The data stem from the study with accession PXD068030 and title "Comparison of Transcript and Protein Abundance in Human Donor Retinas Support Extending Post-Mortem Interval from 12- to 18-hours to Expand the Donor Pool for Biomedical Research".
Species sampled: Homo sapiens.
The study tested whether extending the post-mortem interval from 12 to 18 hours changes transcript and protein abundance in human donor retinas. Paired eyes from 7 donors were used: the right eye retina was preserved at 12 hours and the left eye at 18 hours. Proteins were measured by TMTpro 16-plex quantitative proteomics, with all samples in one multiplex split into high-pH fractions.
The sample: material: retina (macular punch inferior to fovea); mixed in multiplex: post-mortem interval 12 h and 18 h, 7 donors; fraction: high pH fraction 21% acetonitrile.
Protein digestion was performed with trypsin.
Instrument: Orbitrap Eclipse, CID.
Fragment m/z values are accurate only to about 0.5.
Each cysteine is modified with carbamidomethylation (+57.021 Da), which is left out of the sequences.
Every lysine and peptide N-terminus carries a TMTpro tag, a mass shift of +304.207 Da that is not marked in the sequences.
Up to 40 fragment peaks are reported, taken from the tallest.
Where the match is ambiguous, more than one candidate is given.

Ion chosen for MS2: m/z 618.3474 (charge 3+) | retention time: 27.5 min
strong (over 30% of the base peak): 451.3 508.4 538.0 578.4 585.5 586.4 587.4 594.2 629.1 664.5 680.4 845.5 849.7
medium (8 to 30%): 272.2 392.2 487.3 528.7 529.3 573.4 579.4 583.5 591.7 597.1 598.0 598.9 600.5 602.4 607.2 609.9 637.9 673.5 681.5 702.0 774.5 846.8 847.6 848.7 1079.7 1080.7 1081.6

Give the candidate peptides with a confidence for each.
TETHAETVTAGK - 0.99

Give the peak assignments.
m/z 451.3: y1
m/z 487.3: b6²⁺
m/z 508.4: y2
m/z 538.0: b7²⁺
m/z 578.4: b8-H2O²⁺
m/z 600.5: y9-H2O²⁺
m/z 629.1: b9-H2O²⁺
m/z 637.9: b9²⁺
m/z 664.5: b10-H2O²⁺
m/z 673.5: b10²⁺
m/z 680.4: y4
m/z 681.5: y4+i
m/z 702.0: b11²⁺

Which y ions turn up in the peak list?
y1, y2 and y4.

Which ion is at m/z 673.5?
The signal at m/z 673.5 corresponds to b10²⁺, namely the first 10 residues (TETHAETVTA), charge 2+.

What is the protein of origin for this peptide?
Transcription factor 20 (TCF20, Q9UGU0), residues 1447 to 1458.

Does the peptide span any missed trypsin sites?
Count: 0.